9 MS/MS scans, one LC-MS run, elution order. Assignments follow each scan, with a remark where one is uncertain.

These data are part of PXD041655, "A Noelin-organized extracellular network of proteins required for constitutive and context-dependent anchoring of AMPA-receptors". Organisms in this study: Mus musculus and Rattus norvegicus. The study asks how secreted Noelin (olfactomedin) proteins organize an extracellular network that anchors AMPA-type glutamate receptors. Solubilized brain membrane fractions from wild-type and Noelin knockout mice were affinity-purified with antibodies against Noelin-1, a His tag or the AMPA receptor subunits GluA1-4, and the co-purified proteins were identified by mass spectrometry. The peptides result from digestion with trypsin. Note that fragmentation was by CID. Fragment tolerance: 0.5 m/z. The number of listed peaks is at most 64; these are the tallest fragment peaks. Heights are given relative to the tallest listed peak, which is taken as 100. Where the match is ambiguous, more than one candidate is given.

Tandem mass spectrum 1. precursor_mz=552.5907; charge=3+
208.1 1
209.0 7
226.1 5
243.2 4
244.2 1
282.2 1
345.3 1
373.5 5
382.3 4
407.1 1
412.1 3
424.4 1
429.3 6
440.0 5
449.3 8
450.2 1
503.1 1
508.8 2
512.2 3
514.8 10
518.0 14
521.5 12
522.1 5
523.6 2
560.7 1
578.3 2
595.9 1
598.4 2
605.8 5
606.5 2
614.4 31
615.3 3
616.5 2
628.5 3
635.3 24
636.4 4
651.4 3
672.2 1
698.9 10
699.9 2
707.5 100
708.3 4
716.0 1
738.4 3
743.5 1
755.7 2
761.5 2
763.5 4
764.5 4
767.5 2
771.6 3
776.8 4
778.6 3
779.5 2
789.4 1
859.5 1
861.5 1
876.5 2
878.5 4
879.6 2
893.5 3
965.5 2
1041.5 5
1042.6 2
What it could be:
- NKWWYDKGEC(+71.04)GAK, fair, 70%
Fragment annotation:
707.5	y11^2
614.4	y10^2
635.3	y6
521.5	y9^2
514.8	y12^3
449.3	y4
429.3	b3
1041.5	y9
226.1	b2-NH3
440.0	y8^2
763.5	y7
382.3	y7^2
243.2	b2
636.4	y6 13C
878.5	y8
893.5	b6
771.6	y12^2
1042.6	y9 13C
879.6	y8 13C
450.2	y4 13C

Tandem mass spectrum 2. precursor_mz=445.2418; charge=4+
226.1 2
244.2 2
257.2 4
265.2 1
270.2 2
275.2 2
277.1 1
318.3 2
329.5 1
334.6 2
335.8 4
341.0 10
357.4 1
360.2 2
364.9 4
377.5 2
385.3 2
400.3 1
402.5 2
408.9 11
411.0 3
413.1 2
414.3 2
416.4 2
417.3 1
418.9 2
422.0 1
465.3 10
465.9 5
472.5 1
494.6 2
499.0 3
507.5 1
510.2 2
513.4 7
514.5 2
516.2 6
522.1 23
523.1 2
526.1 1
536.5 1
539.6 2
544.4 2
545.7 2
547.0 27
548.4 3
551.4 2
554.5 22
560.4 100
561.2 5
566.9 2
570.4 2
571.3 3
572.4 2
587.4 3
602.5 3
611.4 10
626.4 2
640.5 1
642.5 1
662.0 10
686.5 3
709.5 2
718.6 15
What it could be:
- VDKITEYLC(+71.04)EPLRK, fair, 75%
Fragment annotation:
547.0	y8^2
522.1	y12^3
554.5	y13-H2O^3
718.6	y11^2
408.9	y6^2
465.3	y7^2
662.0	y10^2
611.4	y9^2
513.4	y4
686.5	b6
514.5	y4 13C

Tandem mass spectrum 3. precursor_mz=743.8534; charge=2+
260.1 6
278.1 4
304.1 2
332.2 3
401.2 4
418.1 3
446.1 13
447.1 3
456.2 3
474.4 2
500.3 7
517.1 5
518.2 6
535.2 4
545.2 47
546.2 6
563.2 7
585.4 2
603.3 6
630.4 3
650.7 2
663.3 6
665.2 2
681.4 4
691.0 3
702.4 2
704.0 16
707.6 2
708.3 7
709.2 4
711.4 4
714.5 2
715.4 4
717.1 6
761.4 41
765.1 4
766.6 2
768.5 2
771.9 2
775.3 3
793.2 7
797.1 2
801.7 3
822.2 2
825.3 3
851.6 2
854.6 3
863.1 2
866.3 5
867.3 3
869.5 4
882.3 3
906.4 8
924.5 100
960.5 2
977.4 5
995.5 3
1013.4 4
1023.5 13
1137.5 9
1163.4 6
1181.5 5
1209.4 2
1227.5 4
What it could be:
- EGYNVYGTES(+27.99)VKI, good, 90%
Bond coverage: 7 of 12
Fragment annotation:
924.5	y8
545.2	b5-H2O
761.4	y7
1023.5	y9
446.1	b4-H2O
1137.5	y10
906.4	y8-H2O
708.3	b6-H2O
563.2	b5
603.3	y5
260.1	y2
866.3	b8-H2O
1227.5	b11
535.2	a5
1013.4	b9
456.2	y4-H2O
1209.4	b11-H2O

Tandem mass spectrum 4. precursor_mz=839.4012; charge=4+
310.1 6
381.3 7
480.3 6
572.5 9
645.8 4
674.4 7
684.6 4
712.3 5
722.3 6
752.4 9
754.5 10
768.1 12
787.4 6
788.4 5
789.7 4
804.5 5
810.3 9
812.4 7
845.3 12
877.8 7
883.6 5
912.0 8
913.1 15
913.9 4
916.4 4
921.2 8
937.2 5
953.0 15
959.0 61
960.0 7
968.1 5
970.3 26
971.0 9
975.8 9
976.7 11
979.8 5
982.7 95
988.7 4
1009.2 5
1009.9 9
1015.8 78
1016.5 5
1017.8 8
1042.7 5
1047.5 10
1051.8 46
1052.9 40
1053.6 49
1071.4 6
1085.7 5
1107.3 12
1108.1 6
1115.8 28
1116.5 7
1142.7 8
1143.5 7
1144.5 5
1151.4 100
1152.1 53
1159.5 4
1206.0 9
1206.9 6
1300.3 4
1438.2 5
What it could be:
- VPLVAPEDLRDDVIEN(+0.98)APTTHTEEYSGEEK, fair, 70%
- VPLVAPEDLRDDVIENAPTTHTEEYSGEEK selected as M+1, speculative, 20%
Protein: Protein arginine N-methyltransferase 5 (Prmt5, A0A0R4J049)
Fragment annotation, taking the likeliest candidate:
982.7	y26^3
1015.8	y27^3
1053.6	y28^3
970.3	y8
754.5	y13^2
1009.9	y27-H2O^3 or y18-NH3^2
912.0	y16^2
1142.7	b21^2
381.3	a4
1071.4	y9
310.1	b3
480.3	b5
712.3	y6

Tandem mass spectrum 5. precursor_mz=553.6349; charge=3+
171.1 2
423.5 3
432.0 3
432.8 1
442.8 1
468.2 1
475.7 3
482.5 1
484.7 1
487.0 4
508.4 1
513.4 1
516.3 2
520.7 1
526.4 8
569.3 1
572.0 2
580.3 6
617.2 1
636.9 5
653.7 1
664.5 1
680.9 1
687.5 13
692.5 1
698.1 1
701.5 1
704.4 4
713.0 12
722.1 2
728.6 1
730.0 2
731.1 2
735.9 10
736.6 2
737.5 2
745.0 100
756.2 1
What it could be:
- GLS(+27.99)TLQAVLDSAAEKK, speculative, 35%
- GLST(+27.99)LQAVLDSAAEKK, speculative, 5%
Fragment annotation, taking the likeliest candidate:
745.0	y14^2
687.5	y13^2
735.9	y14-H2O^2
580.3	y11^2
636.9	y12^2

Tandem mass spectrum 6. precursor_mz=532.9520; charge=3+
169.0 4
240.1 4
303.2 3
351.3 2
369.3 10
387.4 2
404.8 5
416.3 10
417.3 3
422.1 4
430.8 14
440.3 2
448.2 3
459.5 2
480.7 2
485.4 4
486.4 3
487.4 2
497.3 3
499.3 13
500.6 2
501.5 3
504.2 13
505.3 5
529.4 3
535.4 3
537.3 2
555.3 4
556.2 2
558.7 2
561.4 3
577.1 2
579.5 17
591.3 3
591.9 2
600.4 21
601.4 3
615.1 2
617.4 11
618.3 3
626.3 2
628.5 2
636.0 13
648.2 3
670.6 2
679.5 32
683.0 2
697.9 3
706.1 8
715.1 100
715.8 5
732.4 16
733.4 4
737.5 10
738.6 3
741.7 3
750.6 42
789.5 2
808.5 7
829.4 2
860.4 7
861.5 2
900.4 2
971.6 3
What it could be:
- PAASLDAYAHALLAGR, firm, 99%
Bond coverage: 13 of 15; Protein: Palmitoyl thioesterase CPT1C (Cpt1c, Q8BGD5)
Fragment annotation:
715.1	y14^2
750.6	y15^2
679.5	y13^2
600.4	y6
579.5	y11^2
430.8	b9^2
636.0	y12^2
499.3	b10^2
369.3	y7^2
416.3	y4
737.5	y7
706.1	y14-H2O^2
860.4	b9
808.5	y8
404.8	y8^2
555.3	b6
240.1	b3
169.0	b2
971.6	y9
303.2	y3
417.3	y4 13C
591.3	b12^2
529.4	y5
738.6	y7 13C
601.4	y6 13C
861.5	b9 13C
440.3	b5
789.5	b8
556.2	b6 13C
626.3	b7

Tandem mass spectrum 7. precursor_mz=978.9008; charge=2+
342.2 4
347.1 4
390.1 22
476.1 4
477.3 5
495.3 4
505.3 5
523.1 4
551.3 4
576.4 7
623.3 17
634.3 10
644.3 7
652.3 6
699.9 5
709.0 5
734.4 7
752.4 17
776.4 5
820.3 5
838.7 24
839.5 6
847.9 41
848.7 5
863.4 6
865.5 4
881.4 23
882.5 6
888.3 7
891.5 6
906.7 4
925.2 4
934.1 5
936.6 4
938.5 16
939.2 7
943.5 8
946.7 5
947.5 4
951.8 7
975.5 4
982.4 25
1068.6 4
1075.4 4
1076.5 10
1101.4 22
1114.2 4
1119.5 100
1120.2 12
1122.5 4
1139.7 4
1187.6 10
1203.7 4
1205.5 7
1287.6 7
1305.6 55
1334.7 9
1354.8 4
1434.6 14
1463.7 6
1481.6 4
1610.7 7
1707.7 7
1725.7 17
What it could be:
- (+27.99)-FSPYEWHTEEFEDGR, tentative, 55%
- FS(+27.99)PYEWHTEEFEDGR, speculative, 25%
Fragment annotation, taking the likeliest candidate:
1119.5	y9
1305.6	y10
847.9	y13^2
982.4	y8
881.4	y7
1101.4	y9-H2O
752.4	y6
1725.7	b13
623.3	y5
1434.6	y11
634.3	b5-H2O
1076.5	b8
1187.6	b9-H2O
1334.7	b10
1287.6	y10-H2O
1205.5	b9
644.3	y10-H2O^2
1707.7	b13-H2O
1610.7	b12
734.4	y6-H2O
652.3	b5
882.5	y7 13C
891.5	y14^2
863.4	y7-H2O
1463.7	b11-H2O
505.3	b4-H2O
820.3	b6-H2O
1481.6	b11
342.2	b3-H2O
495.3	a4
975.5	b7
347.1	y3

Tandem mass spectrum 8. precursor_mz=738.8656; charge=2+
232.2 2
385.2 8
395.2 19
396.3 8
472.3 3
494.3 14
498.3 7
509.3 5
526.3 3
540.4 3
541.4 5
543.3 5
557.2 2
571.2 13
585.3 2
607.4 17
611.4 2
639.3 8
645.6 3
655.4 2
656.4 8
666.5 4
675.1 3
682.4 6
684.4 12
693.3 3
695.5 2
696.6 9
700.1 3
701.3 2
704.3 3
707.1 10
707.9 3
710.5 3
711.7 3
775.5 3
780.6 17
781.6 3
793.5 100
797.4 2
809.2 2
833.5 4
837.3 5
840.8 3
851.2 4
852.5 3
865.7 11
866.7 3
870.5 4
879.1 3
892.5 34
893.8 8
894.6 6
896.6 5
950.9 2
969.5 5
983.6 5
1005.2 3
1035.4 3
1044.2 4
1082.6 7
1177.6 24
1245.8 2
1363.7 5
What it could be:
- IWN(-17.03)GMVGELVYGR, fair, 70%
Fragment annotation:
793.5	y7
892.5	y8
1177.6	y11
395.2	y3
607.4	y5
494.3	y4
684.4	b6
656.4	a6
1082.6	b10
682.4	y12^2
1363.7	y12
983.6	b9
666.5	b6-H2O
870.5	b8
852.5	b8-H2O
775.5	y7-H2O
585.3	b5
232.2	y2

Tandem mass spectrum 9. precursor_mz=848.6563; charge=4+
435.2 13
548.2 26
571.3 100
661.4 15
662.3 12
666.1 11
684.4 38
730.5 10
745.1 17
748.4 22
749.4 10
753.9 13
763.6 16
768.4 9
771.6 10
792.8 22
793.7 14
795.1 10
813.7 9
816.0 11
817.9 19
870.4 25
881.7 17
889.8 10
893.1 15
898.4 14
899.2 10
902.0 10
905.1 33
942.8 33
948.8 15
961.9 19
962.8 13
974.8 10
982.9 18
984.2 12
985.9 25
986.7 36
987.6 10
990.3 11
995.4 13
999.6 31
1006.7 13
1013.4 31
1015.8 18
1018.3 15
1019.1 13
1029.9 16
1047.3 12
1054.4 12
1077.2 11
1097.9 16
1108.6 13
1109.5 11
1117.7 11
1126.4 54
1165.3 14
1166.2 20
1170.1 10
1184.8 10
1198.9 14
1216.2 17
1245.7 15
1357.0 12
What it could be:
- LTDAC(+57.02)S(+27.99)GLQGFLIFHSFGGGTGSGFTSLLMER, speculative, 10%
- LTDAC(+57.02)SGLQGFLIFHS(+27.99)FGGGTGSGFTSLLMER, speculative, 10%
- LT(+27.99)DAC(+57.02)SGLQGFLIFHSFGGGTGSGFTSLLMER, speculative, 5%
Fragment annotation, taking the likeliest candidate:
571.3	y10^2
1126.4	b22^2
1013.4	b10-H2O
548.2	y4
748.4	y6
961.9	b17^2
1097.9	b21^2
661.4	y5
1198.9	b24^2
435.2	y3
1117.7	b22-H2O^2
749.4	y6 13C
730.5	y6-H2O
1170.1	b23^2